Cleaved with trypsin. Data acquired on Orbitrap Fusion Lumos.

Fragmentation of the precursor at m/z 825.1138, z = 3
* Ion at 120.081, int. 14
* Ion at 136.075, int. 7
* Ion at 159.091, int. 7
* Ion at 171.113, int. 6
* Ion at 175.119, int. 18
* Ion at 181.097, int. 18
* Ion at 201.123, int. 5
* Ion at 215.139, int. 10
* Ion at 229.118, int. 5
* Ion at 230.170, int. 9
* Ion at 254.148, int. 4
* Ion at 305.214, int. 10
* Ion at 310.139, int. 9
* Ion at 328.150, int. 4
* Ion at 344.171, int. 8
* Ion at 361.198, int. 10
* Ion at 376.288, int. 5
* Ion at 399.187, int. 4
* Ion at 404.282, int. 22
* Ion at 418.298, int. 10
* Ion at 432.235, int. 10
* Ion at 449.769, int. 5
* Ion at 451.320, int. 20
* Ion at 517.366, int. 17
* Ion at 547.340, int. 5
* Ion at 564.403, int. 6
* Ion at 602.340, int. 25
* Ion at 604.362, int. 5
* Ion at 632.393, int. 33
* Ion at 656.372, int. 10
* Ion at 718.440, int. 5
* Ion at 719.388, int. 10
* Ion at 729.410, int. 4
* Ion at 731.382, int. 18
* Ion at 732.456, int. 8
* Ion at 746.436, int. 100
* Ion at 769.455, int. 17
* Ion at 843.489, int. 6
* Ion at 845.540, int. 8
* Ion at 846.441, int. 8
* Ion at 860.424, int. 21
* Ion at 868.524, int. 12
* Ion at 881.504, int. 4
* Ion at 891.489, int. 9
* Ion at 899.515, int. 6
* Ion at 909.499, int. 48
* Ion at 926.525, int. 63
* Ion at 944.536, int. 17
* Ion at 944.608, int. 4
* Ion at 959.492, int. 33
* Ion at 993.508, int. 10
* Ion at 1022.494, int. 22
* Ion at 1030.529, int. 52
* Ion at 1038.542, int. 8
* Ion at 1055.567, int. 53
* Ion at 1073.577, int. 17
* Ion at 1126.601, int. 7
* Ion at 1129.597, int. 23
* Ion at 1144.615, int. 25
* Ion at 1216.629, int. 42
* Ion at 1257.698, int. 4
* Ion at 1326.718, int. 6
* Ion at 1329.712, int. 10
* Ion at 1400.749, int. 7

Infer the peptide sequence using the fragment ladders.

The precursor ion at m/z 825.1138 carries charge 3+, so its neutral mass is 2472.320 Da.

y ladder as read from the C-terminus, with water plus a proton (19.018) as the base:
y1 175.119: +156.101 = R
y2 361.198: +186.079 = W
y3 432.235: +71.037 = A
y5 602.340: +170.105 = possibly A + V, or G + L/I (order not shown)
y6 731.382: +129.042 = E
y7 860.424: +129.042 = E
y8 959.492: +99.068 = V
y9 1030.529: +71.037 = A
y10 1129.597: +99.068 = V
y11 1216.629: +87.032 = S
y12 1329.712: +113.083 = L/I
y13 1400.749: +71.037 = A
Intact peptide (MH+) less the final y ion: 1072.58 = a gap that this step does not resolve

Starting from a proton (1.007), the b series reads from the N-terminus:
b1 404.282: +403.275 = V with the terminal +304.21
b2 517.366: +113.084 = L/I
b3 632.393: +115.027 = D
b4 746.436: +114.043 = N
b5 843.489: +97.053 = P
b6 944.536: +101.047 = T
b7 1073.577: +129.041 = E
b8 1144.615: +71.038 = A
b9 1257.698: +113.083 = L/I

What the steps support is [TMTpro]-VLDNPTEALSVAVEE{170.105}AWR; they leave the rest open. Leu and Ile weigh the same, so both are written L.

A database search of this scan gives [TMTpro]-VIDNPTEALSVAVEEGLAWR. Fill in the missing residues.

170.105 Da is GL, whose residues add up to 170.106.
Calculated mass 2472.318 Da; observed 2472.320 Da.

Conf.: 0.99
Peak identities: 159.091 = immonium W, 171.113 = internal VA, 175.119 = y1, 201.123 = internal LS, 229.118 = internal ID, 305.214 = cleaved tag, 310.139 = internal PTE-H2O, 328.150 = internal PTE, 344.171 = y2-NH3, 361.198 = y2, 376.288 = a1, 399.187 = internal PTEA, 404.282 = b1, 432.235 = y3, 517.366 = b2, 602.340 = y5, 632.393 = b3, 718.440 = a4, 729.410 = b4-NH3, 731.382 = y6, 746.436 = b4, 843.489 = b5, 860.424 = y7, 926.525 = b6-H2O, 944.536 = b6, 959.492 = y8, 1030.529 = y9, 1055.567 = b7-H2O, 1073.577 = b7, 1126.601 = b8-H2O, 1129.597 = y10, 1144.615 = b8, 1216.629 = y11, 1257.698 = b9, 1326.718 = b10-H2O, 1329.712 = y12, 1400.749 = y13